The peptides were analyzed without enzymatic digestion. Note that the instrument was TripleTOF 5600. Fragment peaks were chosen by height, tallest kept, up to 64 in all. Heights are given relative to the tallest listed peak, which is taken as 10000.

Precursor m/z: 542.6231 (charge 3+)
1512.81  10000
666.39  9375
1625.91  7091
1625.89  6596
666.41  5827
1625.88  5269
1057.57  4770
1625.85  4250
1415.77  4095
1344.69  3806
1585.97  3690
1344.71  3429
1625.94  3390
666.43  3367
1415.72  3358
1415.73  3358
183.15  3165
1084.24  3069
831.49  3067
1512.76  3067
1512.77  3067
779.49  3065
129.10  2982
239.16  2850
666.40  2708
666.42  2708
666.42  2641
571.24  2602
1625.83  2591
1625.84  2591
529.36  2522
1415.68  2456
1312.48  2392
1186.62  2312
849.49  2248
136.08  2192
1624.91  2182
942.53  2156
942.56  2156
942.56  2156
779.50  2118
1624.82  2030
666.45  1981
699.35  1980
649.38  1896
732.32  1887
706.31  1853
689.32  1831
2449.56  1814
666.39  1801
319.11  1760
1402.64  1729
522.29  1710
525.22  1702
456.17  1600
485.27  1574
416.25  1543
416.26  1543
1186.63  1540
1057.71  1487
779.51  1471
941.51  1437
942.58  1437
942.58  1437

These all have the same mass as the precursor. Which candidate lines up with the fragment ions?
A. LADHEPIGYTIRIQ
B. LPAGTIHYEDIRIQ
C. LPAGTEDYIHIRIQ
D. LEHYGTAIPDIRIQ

The answer is C, LPAGTEDYIHIRIQ.

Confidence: near certain
Fragment assignments: a(2)+ 183.15, y(3)+ 416.26, y(4)+ 529.36, int PAGTED 571.24, y(5)-NH3+ 649.38, y(5)+ 666.41, y(12)-H2O++ 699.35, y(6)+ 779.49, y(7)+ 942.56, y(8)+ 1057.57, y(9)+ 1186.62, y(11)+ 1344.69, y(12)+ 1415.73, y(13)+ 1512.77, p+ 1625.85